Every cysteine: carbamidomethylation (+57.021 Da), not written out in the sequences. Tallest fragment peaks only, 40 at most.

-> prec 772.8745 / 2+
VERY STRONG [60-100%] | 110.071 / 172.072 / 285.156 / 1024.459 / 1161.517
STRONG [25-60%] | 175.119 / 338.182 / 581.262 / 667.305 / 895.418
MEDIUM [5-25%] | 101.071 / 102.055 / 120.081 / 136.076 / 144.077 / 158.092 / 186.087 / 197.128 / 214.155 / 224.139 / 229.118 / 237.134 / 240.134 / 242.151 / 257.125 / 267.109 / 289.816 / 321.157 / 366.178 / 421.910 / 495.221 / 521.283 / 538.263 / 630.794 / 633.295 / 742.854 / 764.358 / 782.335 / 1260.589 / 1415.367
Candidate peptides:
  [Carbamyl]-QLVHELDEAEYR: 99%
PTMs: carbamylation on the N-terminus; Formula: C66H101N19O24; Mass error: +5.0 ppm; Explained intensity: 86%; Bond coverage: 10 of 11; Precursor neutral mass: 1543.734 Da
Fragment matches: 175.119 is y1, 338.182 is y2, 538.263 is y4, 667.305 is y5, 782.335 is y6, 895.418 is y7, 1024.459 is y8, 1161.517 is y9, 581.262 is y9++, 1260.589 is y10, 630.794 is y10++, 172.072 is b1, 285.156 is b2, 521.283 is b4, 158.092 is y1-NH3, 321.157 is y2-NH3, 633.295 is b5-NH3, 144.077 is a1, 764.358 is prec-NH3++, 229.118 is int LD, 237.134 is int VH, 267.109 is int HE, 366.178 is int VHE, 495.221 is int HELD, 101.071 is Imm-Q, 102.055 is Imm-E, 110.071 is Imm-H, 136.076 is Imm-Y

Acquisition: The material is from Homo sapiens. Conditions of this sample: clinical group: histologically normal; time: adult; material: kidney; extract: basic reversed-phase peptide fractionation; method: basic reversed-phase fractionation, LTQ Orbitrap Velos; fraction: 09. The peptides come from proteins digested with trypsin. Fragmentation | HCD.